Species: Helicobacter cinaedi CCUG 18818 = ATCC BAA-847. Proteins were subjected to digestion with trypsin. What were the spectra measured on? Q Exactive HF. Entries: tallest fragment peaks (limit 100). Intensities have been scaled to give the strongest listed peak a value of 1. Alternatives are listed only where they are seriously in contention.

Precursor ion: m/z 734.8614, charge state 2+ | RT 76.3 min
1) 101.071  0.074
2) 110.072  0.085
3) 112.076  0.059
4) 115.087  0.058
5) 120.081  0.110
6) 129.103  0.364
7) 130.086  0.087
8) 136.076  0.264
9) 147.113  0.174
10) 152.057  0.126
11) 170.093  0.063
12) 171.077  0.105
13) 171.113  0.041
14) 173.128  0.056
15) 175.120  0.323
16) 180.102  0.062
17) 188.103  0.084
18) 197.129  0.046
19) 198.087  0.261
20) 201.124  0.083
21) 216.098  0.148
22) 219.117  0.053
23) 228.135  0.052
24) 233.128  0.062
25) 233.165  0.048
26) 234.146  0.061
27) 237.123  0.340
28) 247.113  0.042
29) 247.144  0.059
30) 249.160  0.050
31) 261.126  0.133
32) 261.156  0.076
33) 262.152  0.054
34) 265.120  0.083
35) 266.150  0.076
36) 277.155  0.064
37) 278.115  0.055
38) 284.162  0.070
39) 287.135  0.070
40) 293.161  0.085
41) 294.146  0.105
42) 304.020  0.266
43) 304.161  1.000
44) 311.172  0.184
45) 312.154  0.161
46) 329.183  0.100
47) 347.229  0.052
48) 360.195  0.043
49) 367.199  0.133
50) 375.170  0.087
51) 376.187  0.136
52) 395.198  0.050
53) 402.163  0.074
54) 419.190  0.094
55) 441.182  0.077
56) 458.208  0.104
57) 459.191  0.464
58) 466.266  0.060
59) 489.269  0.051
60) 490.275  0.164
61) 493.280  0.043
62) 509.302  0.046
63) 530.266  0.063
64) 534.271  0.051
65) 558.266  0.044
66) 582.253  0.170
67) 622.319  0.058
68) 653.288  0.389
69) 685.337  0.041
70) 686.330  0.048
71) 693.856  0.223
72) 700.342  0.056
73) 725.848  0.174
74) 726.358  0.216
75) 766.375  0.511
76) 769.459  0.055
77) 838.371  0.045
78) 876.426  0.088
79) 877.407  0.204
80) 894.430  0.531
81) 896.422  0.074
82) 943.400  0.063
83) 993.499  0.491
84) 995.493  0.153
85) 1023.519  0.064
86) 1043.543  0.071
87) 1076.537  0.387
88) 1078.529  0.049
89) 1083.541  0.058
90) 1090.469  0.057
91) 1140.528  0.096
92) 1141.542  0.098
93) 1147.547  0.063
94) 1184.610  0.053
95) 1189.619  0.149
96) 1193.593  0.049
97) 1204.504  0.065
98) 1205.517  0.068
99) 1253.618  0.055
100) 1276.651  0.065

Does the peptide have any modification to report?
Yes, namely oxidation on M4.

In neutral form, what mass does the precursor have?
Take the m/z, subtract 1.00728, multiply what remains by 2, and you get 1467.708 Da.

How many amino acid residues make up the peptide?
12 residues in total.

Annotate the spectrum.
101.071 [a1], 136.076 [immonium Y], 173.128 [internal-SI-CO], 175.120 [y1], 188.103 [a2], 198.087 [b2-H2O], 201.124 [internal-SI], 216.098 [b2], 219.117 [internal-M[Oxidation]V-CO], 228.135 [internal-VQ], 247.113 [internal-M[Oxidation]V], 261.126 [internal-IM[Oxidation]], 287.135 [y2-NH3], 304.161 [y2], 311.172 [b3-H2O], 312.154 [b3-NH3], 329.183 [b3], 360.195 [internal-IM[Oxidation]V], 375.170 [internal-M[Oxidation]VQ], 402.163 [y3-NH3], 419.190 [y3], 458.208 [b4-H2O], 459.191 [b4-NH3], 558.266 [b5-NH3], 582.253 [y4], 653.288 [y5], 685.337 [b6-H2O], 725.848 [precursor-H2O^2], 766.375 [y6], 876.426 [y7-H2O], 877.407 [y7-NH3], 894.430 [y7], 993.499 [y8], 1076.537 [y9-CH4SO], 1140.528 [y9], 1141.542 [y9 isotope], 1147.547 [b10-H2O], 1189.619 [y10-CH4SO], 1253.618 [y10], 1276.651 [y11-CH4SO]

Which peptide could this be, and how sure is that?
QSIM[Oxidation]VQLAYDER
Confidence in the match: very strong
Competing matches: nothing close

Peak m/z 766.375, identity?
The identity of the m/z 766.375 peak is y6: the last 6 residues (LAYDER), charge 1+.

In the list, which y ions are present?
y1, y2, y3, y4, y5, y6, y7, y8, y9 and y10.

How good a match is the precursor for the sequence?
Theoretical m/z 734.8587; mass error +3.7 ppm.